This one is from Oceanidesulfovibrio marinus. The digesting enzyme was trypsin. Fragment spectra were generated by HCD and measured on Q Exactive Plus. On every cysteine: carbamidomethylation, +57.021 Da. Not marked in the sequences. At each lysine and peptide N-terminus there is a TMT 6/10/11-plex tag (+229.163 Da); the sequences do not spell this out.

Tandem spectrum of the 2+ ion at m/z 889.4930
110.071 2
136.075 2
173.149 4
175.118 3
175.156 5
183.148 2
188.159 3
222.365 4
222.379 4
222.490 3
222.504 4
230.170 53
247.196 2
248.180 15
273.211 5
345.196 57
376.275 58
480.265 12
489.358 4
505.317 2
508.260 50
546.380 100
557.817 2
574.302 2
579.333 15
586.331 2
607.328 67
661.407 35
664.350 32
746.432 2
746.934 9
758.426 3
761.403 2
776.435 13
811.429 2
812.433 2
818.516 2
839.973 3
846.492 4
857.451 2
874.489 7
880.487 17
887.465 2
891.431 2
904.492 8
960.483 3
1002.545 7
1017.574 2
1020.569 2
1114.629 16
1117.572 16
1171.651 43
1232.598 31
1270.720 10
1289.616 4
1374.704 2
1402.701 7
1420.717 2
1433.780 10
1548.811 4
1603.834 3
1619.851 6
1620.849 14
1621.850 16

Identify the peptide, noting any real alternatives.
DYVGPLQDDGIK - almost certain

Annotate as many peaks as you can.
imm(Y) 136.075; intact tag 230.170; b(1) 345.196; y(1) 376.275; a(2) 480.265; y(2) 489.358; b(2) 508.260; y(3) 546.380; y(8)^2 557.817; a(3) 579.333; y(9)^2 586.331; b(3) 607.328; y(4) 661.407; b(4) 664.350; y(5)-H2O 758.426; b(5) 761.403; y(5) 776.435; a(6) 846.492; b(6) 874.489; precursor-H2O^2 880.487; y(6)-NH3 887.465; y(6) 904.492; b(7) 1002.545; y(7) 1017.574; y(8) 1114.629; b(8) 1117.572; y(9) 1171.651; b(9) 1232.598; y(10) 1270.720; b(10) 1289.616; a(11) 1374.704; b(11) 1402.701; y(11) 1433.780